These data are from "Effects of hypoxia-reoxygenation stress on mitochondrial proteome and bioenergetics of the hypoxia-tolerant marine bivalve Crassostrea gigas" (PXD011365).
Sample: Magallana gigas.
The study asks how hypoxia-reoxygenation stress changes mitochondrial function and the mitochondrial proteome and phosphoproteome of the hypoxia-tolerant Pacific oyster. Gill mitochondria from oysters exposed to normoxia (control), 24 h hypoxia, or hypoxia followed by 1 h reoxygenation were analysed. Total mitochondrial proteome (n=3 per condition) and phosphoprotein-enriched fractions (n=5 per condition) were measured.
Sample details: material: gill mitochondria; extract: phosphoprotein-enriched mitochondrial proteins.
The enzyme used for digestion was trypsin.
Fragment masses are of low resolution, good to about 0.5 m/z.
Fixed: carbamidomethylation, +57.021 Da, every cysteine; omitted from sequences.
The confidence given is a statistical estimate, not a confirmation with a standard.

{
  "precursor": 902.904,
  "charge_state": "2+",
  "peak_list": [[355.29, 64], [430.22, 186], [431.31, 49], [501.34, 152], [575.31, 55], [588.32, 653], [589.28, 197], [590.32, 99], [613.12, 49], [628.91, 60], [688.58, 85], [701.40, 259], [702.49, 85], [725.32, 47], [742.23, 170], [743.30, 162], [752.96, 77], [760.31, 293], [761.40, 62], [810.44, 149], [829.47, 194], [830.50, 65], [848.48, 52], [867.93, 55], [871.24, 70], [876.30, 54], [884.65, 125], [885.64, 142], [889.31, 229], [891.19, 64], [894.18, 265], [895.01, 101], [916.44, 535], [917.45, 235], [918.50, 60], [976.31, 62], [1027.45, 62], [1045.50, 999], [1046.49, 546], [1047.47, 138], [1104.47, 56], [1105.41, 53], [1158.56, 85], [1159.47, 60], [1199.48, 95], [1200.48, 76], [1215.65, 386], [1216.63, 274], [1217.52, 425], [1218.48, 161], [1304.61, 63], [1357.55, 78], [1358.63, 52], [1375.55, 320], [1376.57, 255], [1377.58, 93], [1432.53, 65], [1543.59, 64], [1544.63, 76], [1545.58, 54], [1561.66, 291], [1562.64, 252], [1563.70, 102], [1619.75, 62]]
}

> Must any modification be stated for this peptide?
Modifications to report: none.

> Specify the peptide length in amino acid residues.
Residue count: 17.

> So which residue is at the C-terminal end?
Lysine (K)

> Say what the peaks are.
501.34 → y5
588.32 → y6 +S
701.40 → y7 +I
829.47 → y8 +Q
916.44 → y9 +S
1045.50 → y10 +E
1158.56 → y11 +I
1215.65 → y12 +G
688.58 → y13(2+) +C
752.96 → y14(2+) +E
1619.75 → y15 +D
810.44 → y15(2+)
760.31 → b7
889.31 → b8 +E
976.31 → b9 +S
1104.47 → b10 +Q
1217.52 → b11 +I
1304.61 → b12 +S
1432.53 → b14 +AG
1561.66 → b15 +E
355.29 → y3-18
1027.45 → y10-18
742.23 → b7-18
871.24 → b8-18
1199.48 → b11-18
1357.55 → b13-18
1543.59 → b15-18
1544.63 → b15-17
430.22 → y4 or b4
1375.55 → b13 or y13
894.18 → parent-18(2+)
589.28 → y6 M+1
702.49 → y7 M+1
761.40 → b7 M+1
830.50 → y8 M+1
917.45 → y9 M+1
1046.49 → y10 M+1
1159.47 → y11 M+1
1216.63 → y12 M+1
1218.48 → b11 M+1
1545.58 → b15-17 M+1
1562.64 → b15 M+1

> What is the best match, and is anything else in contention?
GQDECGIESQISAGEPK, 99%

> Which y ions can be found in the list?
y5, y6, y7, y8, y9, y10, y11, y12, y13, y14 and y15.